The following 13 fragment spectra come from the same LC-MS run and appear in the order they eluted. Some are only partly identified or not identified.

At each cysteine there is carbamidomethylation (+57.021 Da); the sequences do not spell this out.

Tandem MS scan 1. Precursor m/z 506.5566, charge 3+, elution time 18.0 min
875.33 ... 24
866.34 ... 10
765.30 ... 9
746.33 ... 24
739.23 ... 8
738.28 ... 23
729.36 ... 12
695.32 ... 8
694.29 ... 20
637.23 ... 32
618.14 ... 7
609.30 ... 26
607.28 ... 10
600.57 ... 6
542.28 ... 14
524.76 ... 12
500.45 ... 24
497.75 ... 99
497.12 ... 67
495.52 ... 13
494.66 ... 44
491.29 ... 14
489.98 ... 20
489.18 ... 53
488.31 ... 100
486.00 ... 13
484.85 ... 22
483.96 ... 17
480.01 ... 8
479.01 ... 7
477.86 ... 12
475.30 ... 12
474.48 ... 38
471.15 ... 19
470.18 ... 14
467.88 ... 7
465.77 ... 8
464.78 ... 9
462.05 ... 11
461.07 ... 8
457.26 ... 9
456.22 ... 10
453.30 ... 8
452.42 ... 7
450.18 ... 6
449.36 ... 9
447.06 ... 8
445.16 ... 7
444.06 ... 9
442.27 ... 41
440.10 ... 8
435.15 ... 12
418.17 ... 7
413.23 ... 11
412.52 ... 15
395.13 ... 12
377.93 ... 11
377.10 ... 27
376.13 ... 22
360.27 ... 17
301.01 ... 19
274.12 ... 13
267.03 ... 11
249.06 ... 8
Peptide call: unassigned
Precursor neutral mass: 1516.648 Da

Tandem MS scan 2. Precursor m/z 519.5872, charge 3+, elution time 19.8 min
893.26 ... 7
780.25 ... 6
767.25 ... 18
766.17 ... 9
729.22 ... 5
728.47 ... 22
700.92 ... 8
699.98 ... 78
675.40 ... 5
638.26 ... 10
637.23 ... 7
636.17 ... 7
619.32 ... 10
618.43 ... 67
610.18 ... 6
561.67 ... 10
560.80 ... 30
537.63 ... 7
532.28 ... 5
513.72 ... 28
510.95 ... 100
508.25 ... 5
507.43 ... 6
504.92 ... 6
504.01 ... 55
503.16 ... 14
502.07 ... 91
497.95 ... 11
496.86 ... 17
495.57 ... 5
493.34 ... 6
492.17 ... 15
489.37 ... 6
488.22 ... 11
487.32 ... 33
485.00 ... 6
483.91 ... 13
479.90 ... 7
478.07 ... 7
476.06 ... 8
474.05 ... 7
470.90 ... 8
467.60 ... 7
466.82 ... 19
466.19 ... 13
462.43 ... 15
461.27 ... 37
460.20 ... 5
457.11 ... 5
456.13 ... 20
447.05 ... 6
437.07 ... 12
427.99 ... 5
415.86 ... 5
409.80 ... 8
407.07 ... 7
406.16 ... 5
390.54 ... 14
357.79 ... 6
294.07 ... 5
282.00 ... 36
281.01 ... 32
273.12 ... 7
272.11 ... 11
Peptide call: TGYDGAAPPKGETHR
Reliability: 95%
Calculated mass: 1555.7379 Da
Backbone bonds with an ion: 8 of 14
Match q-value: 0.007
Organism: Escherichia coli
Precursor neutral mass: 1555.740 Da
Annotated peaks: 415.86 is b9++; 437.07 is b4+; 461.27 is y8++; 466.19 is a5+; 470.90 is b10-H2O++; 496.86 is y9++; 513.72 is parent-H2O+++; 532.28 is y10++; 560.80 is y11++; 618.43 is y12++; 636.17 is b7+; 699.98 is y13++; 728.47 is y14++

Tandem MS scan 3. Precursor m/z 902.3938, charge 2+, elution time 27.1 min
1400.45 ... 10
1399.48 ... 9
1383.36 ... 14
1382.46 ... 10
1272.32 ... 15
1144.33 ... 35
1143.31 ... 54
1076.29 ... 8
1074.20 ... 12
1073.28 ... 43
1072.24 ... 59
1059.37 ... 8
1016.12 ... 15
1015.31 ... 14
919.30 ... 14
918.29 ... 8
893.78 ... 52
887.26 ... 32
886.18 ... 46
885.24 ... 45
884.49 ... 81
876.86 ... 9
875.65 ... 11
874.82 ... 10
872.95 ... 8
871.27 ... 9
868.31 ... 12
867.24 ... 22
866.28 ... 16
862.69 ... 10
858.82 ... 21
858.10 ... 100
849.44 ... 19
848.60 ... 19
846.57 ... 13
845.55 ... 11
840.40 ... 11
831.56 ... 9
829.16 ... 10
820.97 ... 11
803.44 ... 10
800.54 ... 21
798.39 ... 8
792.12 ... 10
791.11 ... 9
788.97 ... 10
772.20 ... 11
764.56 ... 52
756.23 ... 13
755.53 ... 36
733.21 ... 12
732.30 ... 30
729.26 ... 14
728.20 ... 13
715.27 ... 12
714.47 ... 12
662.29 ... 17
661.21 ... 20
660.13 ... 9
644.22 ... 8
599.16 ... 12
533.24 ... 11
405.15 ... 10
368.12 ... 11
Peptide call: none found
Precursor neutral mass: 1802.773 Da

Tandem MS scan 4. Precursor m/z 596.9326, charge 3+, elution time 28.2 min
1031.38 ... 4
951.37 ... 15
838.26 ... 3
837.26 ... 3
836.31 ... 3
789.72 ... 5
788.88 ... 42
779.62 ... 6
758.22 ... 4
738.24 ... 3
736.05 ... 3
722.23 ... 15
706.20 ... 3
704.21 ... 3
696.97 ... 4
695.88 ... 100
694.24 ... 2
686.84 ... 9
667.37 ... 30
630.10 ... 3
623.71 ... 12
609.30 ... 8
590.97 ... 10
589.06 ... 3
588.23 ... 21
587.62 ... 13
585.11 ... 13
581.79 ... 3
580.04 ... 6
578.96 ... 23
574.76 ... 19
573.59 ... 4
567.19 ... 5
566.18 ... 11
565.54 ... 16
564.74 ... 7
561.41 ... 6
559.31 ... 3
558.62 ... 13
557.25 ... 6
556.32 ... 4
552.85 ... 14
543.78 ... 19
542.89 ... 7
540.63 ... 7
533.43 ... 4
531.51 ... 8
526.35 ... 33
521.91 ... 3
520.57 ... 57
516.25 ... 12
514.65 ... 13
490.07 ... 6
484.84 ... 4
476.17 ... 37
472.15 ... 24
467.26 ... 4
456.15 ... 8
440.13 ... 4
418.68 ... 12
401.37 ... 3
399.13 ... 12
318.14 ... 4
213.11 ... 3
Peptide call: no confident match
Precursor neutral mass: 1787.776 Da

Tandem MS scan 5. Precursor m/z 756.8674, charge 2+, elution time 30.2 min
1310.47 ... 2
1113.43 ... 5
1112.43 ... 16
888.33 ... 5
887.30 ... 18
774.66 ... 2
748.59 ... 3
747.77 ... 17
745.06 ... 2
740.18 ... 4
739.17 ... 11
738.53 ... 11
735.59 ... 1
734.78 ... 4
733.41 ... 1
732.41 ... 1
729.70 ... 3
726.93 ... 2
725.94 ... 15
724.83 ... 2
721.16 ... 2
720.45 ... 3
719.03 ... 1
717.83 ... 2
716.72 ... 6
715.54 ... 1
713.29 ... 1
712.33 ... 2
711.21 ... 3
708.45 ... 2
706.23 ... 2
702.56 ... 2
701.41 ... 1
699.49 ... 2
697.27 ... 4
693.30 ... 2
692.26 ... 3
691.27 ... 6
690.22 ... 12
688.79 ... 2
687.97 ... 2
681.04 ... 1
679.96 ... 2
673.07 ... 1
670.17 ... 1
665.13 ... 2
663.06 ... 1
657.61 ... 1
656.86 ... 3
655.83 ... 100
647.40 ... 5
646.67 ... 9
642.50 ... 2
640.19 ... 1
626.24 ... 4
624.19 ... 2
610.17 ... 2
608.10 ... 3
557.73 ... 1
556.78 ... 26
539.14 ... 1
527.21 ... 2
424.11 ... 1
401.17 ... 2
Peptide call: TTPTPQPGSDEINR
Reliability: 80%
Precursor neutral mass: 1511.720 Da
Annotated peaks: 401.17 is b4+; 556.78 is y10++; 608.10 is b6-H2O+; 626.24 is b6+; 655.83 is y12++; 697.27 is y13-H2O++; 747.77 is parent-H2O++; 887.30 is y8+; 888.33 is y8+ isotope; 1112.43 is y10+; 1113.43 is y10+ isotope

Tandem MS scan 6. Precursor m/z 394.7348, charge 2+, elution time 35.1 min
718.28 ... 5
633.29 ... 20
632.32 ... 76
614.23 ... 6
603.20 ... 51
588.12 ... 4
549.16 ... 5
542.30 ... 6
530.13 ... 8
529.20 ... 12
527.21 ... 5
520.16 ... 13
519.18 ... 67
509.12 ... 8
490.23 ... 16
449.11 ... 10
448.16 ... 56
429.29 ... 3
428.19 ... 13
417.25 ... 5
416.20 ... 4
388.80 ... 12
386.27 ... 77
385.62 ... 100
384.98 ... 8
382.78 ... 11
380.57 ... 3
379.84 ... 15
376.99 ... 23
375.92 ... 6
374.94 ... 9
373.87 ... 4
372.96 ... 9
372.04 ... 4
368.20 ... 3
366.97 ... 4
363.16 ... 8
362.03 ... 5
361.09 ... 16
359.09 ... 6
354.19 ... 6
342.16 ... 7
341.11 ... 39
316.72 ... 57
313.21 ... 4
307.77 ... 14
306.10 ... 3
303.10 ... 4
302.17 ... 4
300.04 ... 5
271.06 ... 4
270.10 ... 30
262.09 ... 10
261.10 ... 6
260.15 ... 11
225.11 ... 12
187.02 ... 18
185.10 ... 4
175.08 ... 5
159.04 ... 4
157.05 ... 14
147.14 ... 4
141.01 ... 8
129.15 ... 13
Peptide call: RGESVIK
Reliability: 25%
Alternatives: RAATEIK, probability 15%; ASTLLQR, probability 5%
The evidence is split between these peptides.
Precursor neutral mass: 787.455 Da
Annotated peaks for the first candidate: 129.15 is a1+ or y1-H2O+; 147.14 is y1+; 260.15 is y2+; 316.72 is y6++; 341.11 is y3-H2O+; 359.09 is y3+; 385.62 is parent-H2O++; 428.19 is y4-H2O+; 529.20 is b5+; 632.32 is y6+; 633.29 is y6+ isotope

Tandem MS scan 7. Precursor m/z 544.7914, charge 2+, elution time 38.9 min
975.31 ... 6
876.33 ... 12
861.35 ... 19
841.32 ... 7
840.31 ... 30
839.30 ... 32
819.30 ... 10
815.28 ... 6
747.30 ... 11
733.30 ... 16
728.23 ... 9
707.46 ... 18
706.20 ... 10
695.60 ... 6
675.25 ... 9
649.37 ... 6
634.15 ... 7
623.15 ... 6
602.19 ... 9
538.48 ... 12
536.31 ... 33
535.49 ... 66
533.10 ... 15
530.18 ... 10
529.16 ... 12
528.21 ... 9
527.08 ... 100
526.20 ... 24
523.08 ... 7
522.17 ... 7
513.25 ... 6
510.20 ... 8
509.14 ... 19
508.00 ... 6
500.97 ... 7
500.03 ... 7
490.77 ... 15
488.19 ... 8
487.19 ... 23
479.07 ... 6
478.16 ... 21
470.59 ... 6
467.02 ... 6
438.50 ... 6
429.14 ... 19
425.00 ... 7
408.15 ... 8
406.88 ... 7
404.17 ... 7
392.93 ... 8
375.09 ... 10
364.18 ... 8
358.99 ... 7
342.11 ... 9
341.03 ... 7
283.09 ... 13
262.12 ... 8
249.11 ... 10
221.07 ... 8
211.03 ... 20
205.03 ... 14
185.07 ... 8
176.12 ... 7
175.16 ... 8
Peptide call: LVELM[Oxidation]PQSR
Reliability: 90%
Calculated mass: 1087.5696 Da
Backbone bonds with an ion: 7 of 8
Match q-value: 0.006
Organism: Escherichia coli
Precursor neutral mass: 1087.568 Da
Annotated peaks: 175.16 is y1+; 185.07 is a2+; 262.12 is y2+; 342.11 is b3+; 487.19 is y4+; 488.19 is y4+ isotope; 535.49 is parent-H2O++; 602.19 is b5+; 634.15 is y5+; 747.30 is y6+; 876.33 is y7+; 975.31 is y8+

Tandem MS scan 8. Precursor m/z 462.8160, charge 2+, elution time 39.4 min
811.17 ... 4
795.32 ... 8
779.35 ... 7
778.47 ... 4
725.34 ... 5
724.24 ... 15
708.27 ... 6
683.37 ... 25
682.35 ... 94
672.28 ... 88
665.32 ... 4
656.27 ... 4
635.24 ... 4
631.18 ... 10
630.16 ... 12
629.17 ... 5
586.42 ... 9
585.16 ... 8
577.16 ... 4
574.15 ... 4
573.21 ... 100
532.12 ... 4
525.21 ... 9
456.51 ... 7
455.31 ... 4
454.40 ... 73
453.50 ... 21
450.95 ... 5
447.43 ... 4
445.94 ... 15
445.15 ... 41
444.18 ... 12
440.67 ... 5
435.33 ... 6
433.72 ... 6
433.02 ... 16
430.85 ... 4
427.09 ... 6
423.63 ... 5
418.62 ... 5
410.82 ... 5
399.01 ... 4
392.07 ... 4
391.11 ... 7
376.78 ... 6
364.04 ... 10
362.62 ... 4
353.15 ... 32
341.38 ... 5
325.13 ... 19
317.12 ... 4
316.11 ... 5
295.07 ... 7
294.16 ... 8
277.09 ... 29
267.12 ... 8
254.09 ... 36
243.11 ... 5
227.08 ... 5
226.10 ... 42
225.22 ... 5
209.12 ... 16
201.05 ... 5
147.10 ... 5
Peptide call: NKPILVIK
Reliability: 35%
Precursor neutral mass: 923.617 Da
Annotated peaks: 147.10 is y1+; 226.10 is b2-NH3+; 585.16 is y5+; 682.35 is y6+; 683.37 is y6+ isotope; 778.47 is b7+

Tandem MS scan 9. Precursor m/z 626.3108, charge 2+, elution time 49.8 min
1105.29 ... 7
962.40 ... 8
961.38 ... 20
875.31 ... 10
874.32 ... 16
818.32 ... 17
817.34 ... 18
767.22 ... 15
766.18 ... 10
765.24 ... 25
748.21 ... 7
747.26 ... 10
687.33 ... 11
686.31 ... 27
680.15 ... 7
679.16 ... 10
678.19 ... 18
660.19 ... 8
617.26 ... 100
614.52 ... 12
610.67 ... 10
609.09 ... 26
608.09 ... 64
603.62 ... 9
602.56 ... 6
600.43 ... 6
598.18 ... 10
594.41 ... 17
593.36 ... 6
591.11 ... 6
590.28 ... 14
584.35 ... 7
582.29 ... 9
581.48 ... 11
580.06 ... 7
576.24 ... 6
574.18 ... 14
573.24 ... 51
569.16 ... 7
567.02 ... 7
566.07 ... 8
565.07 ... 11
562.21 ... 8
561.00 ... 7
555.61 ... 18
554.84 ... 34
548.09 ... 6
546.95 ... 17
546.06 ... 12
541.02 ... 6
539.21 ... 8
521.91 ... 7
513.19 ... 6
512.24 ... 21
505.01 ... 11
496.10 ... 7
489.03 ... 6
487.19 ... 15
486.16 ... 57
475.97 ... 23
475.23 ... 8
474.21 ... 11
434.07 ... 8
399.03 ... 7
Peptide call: unidentified
Precursor neutral mass: 1250.607 Da

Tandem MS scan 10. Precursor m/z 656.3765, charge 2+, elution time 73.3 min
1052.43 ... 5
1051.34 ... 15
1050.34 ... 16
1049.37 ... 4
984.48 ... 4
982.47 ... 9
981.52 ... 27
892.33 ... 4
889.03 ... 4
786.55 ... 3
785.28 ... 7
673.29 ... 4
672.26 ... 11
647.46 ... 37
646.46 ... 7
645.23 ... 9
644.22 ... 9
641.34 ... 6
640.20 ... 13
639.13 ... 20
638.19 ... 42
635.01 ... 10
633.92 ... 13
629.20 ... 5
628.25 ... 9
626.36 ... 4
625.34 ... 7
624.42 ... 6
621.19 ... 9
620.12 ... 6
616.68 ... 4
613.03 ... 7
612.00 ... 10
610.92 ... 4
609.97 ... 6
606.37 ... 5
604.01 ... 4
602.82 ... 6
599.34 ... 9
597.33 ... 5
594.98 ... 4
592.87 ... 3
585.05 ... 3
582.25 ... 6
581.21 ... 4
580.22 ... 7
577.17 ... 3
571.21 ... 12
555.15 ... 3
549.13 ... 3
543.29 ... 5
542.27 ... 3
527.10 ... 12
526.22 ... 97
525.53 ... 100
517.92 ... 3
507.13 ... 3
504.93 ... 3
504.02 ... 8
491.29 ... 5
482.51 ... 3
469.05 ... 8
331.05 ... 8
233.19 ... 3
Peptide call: LGCPVIPLVSTR
Reliability: 30%
Precursor neutral mass: 1310.738 Da
Annotated peaks: 331.05 is b3+; 491.29 is y9++; 571.21 is y10++; 647.46 is parent-H2O++; 672.26 is y6+; 673.29 is y6+ isotope; 785.28 is y7+; 981.52 is y9+; 982.47 is y9+ isotope

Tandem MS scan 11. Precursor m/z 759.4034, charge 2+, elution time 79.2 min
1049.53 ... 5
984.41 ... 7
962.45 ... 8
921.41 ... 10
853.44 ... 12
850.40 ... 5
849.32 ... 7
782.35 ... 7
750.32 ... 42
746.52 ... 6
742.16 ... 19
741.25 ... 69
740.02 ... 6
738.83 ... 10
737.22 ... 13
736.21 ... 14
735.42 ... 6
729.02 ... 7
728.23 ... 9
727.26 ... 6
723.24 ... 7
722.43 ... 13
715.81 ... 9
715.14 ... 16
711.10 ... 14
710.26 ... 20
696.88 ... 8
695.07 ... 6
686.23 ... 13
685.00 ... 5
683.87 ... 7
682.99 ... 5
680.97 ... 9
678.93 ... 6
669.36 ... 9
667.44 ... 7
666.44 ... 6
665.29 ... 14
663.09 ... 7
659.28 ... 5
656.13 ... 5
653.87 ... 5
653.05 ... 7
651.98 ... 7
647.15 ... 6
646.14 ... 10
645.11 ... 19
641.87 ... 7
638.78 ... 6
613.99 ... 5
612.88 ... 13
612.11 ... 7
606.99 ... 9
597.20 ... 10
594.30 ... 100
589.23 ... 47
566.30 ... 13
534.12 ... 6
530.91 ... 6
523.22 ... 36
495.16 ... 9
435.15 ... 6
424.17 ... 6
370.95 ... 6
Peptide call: GQQEILLAMATGTGK
Reliability: 90%
Calculated mass: 1516.7919 Da
Backbone bonds with an ion: 5 of 14
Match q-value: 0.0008
Organism: Escherichia coli
Precursor neutral mass: 1516.792 Da
Annotated peaks: 534.12 is y6+; 665.29 is y7+; 666.44 is y7+ isotope; 669.36 is b6+; 736.21 is y8+; 750.32 is parent-H2O++; 782.35 is b7+; 849.32 is y9+; 853.44 is b8+; 962.45 is y10+; 984.41 is b9+

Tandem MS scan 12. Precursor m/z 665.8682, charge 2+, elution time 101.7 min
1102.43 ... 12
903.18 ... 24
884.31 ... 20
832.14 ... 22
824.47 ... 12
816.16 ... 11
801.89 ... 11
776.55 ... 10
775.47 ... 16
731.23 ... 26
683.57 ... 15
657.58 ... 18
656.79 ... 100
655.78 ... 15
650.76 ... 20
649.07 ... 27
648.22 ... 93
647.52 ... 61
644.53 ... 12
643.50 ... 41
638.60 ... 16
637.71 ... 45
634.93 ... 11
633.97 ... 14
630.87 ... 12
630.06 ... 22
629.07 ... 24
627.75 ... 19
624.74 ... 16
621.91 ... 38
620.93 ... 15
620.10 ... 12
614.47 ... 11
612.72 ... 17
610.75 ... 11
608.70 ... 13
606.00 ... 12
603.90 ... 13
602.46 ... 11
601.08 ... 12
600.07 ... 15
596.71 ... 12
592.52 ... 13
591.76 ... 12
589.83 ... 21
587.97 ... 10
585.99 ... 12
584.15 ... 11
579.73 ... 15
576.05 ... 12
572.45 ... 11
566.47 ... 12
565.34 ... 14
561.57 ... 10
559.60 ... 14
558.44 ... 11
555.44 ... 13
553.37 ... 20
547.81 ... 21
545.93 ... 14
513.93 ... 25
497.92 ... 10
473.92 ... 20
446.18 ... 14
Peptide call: no peptide assigned
Precursor neutral mass: 1329.722 Da

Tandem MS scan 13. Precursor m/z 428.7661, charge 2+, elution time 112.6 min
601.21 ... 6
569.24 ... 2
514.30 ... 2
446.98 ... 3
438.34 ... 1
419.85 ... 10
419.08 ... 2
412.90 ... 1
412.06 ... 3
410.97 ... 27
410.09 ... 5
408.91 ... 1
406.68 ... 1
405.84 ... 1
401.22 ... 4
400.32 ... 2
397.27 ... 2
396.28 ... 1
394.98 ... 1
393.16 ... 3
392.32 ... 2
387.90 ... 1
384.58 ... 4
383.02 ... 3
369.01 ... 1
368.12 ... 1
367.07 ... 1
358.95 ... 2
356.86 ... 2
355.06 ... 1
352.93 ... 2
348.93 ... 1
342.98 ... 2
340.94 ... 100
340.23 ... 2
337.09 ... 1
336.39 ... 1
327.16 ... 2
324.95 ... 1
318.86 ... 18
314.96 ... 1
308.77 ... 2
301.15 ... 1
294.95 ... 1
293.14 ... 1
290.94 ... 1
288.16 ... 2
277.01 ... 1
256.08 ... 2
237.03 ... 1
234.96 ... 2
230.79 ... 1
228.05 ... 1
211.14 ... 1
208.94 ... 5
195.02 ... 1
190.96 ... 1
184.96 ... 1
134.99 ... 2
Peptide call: none found
Precursor neutral mass: 855.518 Da

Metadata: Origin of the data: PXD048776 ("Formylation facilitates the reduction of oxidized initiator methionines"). This sample is of Escherichia coli origin. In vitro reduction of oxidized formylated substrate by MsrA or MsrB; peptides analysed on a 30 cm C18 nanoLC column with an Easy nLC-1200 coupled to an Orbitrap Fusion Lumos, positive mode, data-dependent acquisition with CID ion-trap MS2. The sample: method: C18 nanoLC, Orbitrap Fusion Lumos, positive mode, DDA CID. enzyme=trypsin. MS/MS fragmentation: CID. Fragments were measured at unit resolution, so match them within 0.5 m/z.